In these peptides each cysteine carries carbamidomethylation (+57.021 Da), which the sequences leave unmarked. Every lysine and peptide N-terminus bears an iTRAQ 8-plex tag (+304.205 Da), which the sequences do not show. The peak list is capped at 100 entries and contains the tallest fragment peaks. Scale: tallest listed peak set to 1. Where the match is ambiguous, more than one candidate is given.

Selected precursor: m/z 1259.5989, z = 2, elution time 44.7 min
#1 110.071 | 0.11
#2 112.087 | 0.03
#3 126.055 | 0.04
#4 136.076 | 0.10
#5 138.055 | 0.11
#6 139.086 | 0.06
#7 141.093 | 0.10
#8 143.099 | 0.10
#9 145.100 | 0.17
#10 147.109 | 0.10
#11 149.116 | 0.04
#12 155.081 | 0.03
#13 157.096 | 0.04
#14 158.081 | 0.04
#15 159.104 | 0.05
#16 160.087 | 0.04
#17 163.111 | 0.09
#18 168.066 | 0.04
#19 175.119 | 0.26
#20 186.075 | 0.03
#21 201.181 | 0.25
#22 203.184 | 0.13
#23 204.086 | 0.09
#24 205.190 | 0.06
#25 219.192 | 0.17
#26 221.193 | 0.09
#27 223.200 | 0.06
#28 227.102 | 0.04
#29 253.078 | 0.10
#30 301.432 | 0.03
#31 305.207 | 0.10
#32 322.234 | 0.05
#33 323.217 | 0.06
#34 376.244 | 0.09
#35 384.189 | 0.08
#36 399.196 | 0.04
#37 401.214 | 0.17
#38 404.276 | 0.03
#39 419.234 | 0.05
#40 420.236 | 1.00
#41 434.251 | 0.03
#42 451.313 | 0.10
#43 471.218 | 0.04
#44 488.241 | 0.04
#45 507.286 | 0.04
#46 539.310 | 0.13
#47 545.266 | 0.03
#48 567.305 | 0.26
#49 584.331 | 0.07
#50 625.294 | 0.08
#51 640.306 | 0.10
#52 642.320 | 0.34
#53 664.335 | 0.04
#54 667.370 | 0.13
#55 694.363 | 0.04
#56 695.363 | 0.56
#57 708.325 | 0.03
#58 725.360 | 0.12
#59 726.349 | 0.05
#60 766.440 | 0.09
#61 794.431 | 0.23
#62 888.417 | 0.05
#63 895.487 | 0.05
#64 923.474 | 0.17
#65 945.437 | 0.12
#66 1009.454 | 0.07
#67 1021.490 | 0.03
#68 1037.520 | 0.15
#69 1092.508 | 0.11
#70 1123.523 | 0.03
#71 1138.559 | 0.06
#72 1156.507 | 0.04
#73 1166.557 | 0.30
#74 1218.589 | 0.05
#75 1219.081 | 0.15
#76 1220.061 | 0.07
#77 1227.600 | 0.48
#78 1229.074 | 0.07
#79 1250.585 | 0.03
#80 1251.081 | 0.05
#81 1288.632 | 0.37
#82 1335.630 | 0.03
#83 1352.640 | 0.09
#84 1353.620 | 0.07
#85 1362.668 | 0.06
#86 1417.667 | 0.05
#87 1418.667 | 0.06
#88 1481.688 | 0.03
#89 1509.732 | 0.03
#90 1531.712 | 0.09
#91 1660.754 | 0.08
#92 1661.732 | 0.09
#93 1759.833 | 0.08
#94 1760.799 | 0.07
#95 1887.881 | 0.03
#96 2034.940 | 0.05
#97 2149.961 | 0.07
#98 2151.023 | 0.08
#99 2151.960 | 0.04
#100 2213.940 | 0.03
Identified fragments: 175.119 y1 | 401.214 y3 | 488.241 y4 | 545.266 y5 | 642.320 y6 | 1009.454 y9 | 1156.507 y10 | 1352.640 y12 | 1481.688 y13 | 420.236 b1 | 567.305 b2 | 695.363 b3 | 794.431 b4 | 923.474 b5 | 1037.520 b6 | 1166.557 b7 | 1362.668 b9 | 1509.732 b10 | 384.189 y3-NH3 | 471.218 y4-NH3 | 625.294 y6-NH3 | 725.360 y7-CH4SO | 888.417 y8-CH4SO | 945.437 y9-CH4SO | 1092.508 y10-CH4SO | 1288.632 y12-CH4SO | 1417.667 y13-CH4SO | 1531.712 y14-CH4SO | 1660.754 y15-CH4SO | 1759.833 y16-CH4SO | 1887.881 y17-CH4SO | 2034.940 y18-CH4SO | 2151.023 b17-CH4SO | 539.310 a2 | 667.370 a3 | 766.440 a4 | 1138.559 a7 | 1227.600 precursor-CH4SO++ | 1250.585 precursor-H2O++ | 1251.081 precursor-NH3++ | 155.081 int(PG) | 227.102 int(EP) | 112.087 R-NH3 immonium | 136.076 Y immonium | 1418.667 y13-CH4SO iso1
Proposed peptide: DFQVENEPVFGYM(ox)PGSPER
Confidence: 0.99
Not ruled out: none in contention
Calculated mass: 2517.1789 Da
Backbone bonds with an ion: 14 of 18
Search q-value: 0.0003
Protein match: Multifunctional fusion protein (P5CDh, A0A3Q9QX36)
Protein positions: 32-50
Organism: Penaeus vannamei
Precursor neutral mass: 2517.183 Da
Residues whose order the peaks leave open: P8-V9, G11-M13, P17-E18

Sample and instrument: The analysed material came from Penaeus vannamei. Conditions of this sample: material: hepatopancreas; treatment: white spot syndrome virus infection; time: 12 h post infection. For digestion, trypsin was used. The measurements were made on Q Exactive HF.